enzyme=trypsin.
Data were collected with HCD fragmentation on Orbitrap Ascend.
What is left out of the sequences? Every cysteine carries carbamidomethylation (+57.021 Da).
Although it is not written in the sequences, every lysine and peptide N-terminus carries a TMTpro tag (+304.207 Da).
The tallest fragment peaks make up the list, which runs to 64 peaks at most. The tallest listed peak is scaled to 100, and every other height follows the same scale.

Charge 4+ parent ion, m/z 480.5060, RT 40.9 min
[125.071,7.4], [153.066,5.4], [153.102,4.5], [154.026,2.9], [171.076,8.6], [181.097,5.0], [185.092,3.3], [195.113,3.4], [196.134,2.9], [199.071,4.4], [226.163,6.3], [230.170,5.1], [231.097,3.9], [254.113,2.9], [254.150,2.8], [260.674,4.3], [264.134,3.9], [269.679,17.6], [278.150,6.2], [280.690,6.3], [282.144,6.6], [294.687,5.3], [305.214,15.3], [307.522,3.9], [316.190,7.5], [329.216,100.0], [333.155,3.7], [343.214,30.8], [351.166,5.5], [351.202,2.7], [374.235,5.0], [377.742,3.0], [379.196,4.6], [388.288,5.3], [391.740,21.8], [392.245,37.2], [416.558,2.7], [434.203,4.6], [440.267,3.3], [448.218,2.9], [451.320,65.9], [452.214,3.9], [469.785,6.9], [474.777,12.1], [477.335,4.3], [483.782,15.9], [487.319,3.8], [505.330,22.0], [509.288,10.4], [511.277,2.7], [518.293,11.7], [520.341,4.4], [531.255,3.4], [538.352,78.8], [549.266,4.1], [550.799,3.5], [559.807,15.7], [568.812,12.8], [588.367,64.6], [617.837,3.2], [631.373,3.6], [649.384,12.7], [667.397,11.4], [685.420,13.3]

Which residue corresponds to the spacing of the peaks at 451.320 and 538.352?
Spacing 87.032 -> serine (S), residue mass 87.032.

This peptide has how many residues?
Its length is 12 residues.

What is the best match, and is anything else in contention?
SLT[+79.9663]PPPSSTESK
Match confidence: 0.99
Not ruled out: none in contention

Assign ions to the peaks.
451.320 = y1, 226.163 = y1++, 538.352 = y2, 269.679 = y2++, 667.397 = y3, 568.812 = y8++, 392.245 = b1, 505.330 = b2, 520.341 = y2-H2O, 260.674 = y2-H2O++, 649.384 = y3-H2O, 511.277 = y7-H2O++, 559.807 = y8-H2O++, 487.319 = b2-H2O, 588.367 = b3-H3PO4, 685.420 = b4-H3PO4, 477.335 = a2, 185.092 = PS internal, 195.113 = PP internal, 231.097 = TE internal, 264.134 = PPS-H2O internal, 282.144 = PPS internal, 379.196 = PPPS internal, 305.214 = whole tag

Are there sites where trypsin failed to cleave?
No, none.